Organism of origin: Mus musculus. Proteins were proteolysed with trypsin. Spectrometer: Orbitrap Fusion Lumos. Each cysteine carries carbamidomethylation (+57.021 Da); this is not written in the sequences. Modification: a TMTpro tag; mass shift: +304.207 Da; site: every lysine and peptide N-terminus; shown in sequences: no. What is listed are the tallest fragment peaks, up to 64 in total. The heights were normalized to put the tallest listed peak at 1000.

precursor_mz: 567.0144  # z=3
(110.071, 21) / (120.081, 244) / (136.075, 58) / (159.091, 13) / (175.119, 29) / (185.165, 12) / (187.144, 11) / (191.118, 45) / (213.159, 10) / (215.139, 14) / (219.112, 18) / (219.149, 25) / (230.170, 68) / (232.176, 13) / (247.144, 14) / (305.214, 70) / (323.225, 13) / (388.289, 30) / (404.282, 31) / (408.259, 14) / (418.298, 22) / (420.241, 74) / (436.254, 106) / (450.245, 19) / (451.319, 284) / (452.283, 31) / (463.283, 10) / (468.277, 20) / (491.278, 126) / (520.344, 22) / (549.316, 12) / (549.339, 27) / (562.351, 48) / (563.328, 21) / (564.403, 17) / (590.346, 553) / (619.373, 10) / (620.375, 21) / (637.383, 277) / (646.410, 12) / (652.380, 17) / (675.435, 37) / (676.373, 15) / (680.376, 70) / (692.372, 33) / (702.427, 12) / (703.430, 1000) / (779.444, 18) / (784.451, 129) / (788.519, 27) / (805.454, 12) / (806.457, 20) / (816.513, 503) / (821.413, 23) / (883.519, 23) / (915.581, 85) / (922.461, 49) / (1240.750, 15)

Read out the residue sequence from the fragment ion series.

Given a precursor m/z of 567.0144 and a charge of 3+, the neutral mass equals 1698.021 Da.

y-ion series, C-terminus onward, starting at 19.018 (water plus a proton):
y1 451.319: +432.301 = K(+304.21)
y 637.383: +186.064 = maybe W, or A + D, or E + G; order not shown
y 784.451: +147.068 = F
y 883.519: +99.068 = V
From the last y ion to the whole peptide (MH+): 815.51 = a stretch of undetermined residues

b-ion series, N-terminus onward, starting at 1.007 (a proton):
b1 420.241: +419.234 = D with the terminal +304.21
b2 491.278: +71.037 = A
b3 590.346: +99.068 = V
b4 703.430: +113.084 = L/I
b5 816.513: +113.083 = L/I
b6 915.581: +99.068 = V

Sequence with mass gaps: DAVLLVF{186.064}K. Leu and Ile weigh the same, so both are written L.

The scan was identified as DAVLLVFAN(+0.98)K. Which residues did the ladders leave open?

AN(+0.98) accounts for the 186.064 gap (calc. 186.064).
Calculated mass 1698.021 Da; observed 1698.021 Da.

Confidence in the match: very high, 99%
Peaks accounted for: b4+ = 703.430; b3+ = 590.346; b5+ = 816.513; y1+ = 451.319; y3+ = 637.383; imm. F = 120.081; y4+ = 784.451; b2+ = 491.278; b6+ = 915.581; b1+ = 420.241; tag ion = 305.214; a3+ = 562.351; internal-FA-CO = 191.118; a4+ = 675.435; a5+ = 788.519; internal-VF-CO = 219.149; y5+ = 883.519; internal-FA = 219.112; internal-VF = 247.144; y2-NH3+ = 549.316; internal-VL-CO = 185.165; y3-H2O+ = 619.373; internal-VL = 213.159; a2+ = 463.283